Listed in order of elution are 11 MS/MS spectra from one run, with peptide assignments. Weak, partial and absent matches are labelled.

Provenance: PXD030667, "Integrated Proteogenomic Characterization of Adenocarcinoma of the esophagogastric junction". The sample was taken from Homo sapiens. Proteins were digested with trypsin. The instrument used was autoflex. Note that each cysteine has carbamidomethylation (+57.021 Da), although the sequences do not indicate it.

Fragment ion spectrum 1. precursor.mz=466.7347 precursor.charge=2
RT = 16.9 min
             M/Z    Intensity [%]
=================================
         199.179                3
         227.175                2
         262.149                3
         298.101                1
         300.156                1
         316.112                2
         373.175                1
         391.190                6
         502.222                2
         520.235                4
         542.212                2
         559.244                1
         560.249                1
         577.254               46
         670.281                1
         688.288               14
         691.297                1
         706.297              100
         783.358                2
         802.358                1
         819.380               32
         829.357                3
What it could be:
#1 LLEGEESR - 99%
Modified residues: none
Mass error: -6.7 ppm
Observed mass: 931.455 Da
Order not shown by the fragments: S7-R8
Peak annotations: y2 262.149; y3 391.190; y4 520.235; y5 577.254; y6 706.297; y7 819.380; b2 227.175; y3-18 373.175; y4-18 502.222; y5-18 559.244; y6-18 688.288; y7-17 802.358; a2 199.179; internal EGE-18 298.101; internal EGE 316.112

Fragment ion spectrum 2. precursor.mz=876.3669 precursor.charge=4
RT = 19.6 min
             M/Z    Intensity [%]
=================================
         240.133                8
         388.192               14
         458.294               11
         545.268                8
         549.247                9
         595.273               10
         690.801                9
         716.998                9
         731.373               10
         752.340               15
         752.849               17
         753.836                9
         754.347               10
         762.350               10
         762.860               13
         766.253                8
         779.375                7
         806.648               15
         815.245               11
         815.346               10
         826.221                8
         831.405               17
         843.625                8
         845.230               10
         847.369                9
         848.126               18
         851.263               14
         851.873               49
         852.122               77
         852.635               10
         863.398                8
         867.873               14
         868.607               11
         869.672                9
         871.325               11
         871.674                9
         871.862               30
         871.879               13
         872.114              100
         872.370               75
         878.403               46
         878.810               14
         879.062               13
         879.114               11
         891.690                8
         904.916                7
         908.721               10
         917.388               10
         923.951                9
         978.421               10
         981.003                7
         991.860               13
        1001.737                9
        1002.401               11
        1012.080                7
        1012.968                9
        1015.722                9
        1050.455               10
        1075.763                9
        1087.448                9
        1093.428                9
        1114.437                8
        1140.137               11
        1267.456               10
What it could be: no peptide assigned
Observed mass: 3501.438 Da

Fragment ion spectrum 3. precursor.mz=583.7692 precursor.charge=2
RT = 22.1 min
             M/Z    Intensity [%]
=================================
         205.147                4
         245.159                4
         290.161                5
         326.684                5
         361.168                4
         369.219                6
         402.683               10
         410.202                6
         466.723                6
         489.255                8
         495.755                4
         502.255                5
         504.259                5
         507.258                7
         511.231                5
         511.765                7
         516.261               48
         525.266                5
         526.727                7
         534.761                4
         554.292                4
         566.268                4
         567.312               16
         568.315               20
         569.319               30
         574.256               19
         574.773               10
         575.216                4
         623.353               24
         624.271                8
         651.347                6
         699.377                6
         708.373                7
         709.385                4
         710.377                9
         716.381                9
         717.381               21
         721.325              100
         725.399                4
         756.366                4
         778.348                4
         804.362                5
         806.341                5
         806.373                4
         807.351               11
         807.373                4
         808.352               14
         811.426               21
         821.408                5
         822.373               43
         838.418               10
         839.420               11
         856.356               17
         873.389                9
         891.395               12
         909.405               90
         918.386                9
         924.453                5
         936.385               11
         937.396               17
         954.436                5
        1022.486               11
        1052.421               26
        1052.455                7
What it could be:
#1 GSISTPNS[+79.9663]PVK - 85%
Modified residues: phosphorylation on S8
Mass error: -12.1 ppm
Source protein: Tetratricopeptide repeat protein 28 (TTC28, Q96AY4)
Position in protein: 2101-2111
Observed mass: 1165.524 Da
Order not shown by the fragments: G1-S2, N7-K11
Peak annotations: y5 624.271; y6 721.325; y6(2+) 361.168; y7 822.373; y8 909.405; y9 1022.486; y6-98 623.353; y7-18 804.362; y7-18(2+) 402.683; y8-98 811.426; y8-18 891.395; b6-18 525.266; precursor-18(2+) 574.773; internal PNS[+79.9663]PV 575.216

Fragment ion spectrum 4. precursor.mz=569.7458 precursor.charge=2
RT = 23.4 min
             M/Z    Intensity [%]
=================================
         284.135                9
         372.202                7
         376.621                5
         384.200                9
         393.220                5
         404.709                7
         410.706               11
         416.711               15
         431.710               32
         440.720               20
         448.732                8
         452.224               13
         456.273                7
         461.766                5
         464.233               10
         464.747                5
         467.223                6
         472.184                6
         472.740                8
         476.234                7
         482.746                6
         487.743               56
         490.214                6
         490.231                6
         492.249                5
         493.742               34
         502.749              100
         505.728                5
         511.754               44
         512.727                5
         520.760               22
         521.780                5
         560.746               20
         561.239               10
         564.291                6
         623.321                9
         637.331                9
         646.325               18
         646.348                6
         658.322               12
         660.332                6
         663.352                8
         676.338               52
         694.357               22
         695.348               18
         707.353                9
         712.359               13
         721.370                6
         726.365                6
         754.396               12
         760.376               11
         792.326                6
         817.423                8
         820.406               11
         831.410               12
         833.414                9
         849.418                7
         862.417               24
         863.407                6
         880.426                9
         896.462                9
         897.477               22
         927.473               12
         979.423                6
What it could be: no confident match
Observed mass: 1137.477 Da

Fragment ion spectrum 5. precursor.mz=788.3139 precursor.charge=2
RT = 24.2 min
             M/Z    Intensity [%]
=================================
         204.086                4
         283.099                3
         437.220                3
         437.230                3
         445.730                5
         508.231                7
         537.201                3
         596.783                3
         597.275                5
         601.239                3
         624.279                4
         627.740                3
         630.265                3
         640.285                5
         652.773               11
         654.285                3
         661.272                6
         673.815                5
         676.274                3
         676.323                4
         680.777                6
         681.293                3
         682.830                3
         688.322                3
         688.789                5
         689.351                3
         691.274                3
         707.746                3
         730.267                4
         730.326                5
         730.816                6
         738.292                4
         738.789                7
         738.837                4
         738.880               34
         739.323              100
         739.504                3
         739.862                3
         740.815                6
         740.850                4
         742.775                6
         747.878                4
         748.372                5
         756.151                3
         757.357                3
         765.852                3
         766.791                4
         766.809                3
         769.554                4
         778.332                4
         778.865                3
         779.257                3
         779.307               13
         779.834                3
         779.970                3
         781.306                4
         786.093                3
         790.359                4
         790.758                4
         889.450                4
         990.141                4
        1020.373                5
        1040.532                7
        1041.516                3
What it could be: unidentified
Observed mass: 1574.613 Da

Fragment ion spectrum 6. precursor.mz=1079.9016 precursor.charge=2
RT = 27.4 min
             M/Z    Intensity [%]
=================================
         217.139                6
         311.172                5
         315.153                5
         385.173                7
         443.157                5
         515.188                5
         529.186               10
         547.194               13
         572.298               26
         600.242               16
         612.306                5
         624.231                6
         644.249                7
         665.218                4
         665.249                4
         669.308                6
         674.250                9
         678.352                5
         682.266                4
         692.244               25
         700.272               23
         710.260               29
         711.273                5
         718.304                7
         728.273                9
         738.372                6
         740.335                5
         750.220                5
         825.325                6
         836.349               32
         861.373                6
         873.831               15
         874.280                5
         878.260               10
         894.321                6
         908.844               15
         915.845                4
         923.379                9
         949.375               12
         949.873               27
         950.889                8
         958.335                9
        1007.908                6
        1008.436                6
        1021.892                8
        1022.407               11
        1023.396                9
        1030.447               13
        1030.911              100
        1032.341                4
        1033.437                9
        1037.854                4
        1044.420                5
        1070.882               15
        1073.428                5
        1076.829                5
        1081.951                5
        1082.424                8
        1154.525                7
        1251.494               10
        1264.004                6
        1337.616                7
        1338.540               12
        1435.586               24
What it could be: no reliable match
Observed mass: 2157.789 Da

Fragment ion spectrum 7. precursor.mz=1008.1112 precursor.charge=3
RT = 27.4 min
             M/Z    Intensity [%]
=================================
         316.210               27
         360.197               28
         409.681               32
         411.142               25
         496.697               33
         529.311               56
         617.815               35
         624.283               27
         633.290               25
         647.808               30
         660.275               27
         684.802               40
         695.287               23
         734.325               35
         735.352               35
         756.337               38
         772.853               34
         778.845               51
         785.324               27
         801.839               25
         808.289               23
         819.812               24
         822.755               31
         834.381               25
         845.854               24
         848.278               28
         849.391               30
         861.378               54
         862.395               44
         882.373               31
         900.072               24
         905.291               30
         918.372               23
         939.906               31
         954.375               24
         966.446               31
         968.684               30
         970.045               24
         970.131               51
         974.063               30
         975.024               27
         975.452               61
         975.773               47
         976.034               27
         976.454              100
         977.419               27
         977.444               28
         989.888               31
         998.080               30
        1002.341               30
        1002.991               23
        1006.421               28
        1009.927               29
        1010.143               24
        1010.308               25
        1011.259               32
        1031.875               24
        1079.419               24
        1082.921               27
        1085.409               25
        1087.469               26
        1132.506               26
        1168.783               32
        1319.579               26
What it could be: unknown
Observed mass: 3021.312 Da

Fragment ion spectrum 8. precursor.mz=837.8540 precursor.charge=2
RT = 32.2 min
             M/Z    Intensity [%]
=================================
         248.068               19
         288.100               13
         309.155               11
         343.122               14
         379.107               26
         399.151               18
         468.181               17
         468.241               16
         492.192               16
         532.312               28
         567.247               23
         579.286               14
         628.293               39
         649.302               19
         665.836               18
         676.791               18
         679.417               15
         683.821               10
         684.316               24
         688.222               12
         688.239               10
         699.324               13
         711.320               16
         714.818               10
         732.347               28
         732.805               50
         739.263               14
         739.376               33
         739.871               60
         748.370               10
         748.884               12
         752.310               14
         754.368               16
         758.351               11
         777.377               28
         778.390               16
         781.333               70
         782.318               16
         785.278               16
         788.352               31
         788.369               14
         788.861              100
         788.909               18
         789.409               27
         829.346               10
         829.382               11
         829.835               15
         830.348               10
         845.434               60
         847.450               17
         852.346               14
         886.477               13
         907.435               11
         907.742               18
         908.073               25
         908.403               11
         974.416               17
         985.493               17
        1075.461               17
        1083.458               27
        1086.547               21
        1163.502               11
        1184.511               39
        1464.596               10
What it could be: not identified
Observed mass: 1673.693 Da

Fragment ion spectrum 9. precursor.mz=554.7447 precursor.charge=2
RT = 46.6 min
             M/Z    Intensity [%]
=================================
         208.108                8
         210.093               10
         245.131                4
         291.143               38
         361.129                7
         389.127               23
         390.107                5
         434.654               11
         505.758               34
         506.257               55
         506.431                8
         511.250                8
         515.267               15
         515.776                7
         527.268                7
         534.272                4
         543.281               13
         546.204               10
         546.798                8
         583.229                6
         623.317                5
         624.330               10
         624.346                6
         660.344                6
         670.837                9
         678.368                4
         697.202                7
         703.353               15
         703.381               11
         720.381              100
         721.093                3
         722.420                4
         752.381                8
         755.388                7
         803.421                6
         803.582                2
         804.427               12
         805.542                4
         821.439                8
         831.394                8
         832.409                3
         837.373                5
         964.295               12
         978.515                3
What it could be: unknown
Observed mass: 1107.475 Da

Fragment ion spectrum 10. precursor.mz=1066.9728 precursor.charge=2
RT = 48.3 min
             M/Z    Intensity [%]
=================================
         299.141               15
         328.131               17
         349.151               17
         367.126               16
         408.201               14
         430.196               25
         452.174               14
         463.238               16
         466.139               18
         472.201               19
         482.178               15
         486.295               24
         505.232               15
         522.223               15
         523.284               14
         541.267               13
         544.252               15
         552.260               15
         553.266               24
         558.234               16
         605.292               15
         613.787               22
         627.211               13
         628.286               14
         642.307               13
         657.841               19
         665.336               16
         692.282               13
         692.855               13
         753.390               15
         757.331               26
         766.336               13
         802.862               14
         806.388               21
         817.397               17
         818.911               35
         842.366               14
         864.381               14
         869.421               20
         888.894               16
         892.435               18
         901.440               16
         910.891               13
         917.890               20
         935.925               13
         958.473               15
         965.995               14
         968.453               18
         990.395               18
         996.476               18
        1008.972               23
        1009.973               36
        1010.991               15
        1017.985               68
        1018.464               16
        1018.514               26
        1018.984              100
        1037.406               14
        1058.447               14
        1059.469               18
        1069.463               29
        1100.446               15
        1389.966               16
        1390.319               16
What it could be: no confident match
Observed mass: 2131.931 Da

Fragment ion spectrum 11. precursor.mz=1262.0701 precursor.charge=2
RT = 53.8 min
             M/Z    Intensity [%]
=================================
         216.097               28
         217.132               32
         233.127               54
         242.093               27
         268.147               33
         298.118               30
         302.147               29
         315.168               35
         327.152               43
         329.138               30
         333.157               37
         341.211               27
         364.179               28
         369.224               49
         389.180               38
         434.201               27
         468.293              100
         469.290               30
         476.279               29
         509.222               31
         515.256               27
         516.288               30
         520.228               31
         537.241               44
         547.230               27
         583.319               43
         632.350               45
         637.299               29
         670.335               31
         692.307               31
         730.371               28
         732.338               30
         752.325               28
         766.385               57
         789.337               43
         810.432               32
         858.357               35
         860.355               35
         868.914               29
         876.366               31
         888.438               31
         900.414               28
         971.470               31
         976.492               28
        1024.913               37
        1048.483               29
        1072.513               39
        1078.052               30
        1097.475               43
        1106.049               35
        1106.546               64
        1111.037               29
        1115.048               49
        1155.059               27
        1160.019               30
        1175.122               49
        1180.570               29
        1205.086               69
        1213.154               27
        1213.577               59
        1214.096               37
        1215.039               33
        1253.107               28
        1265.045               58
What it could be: unknown
Observed mass: 2522.126 Da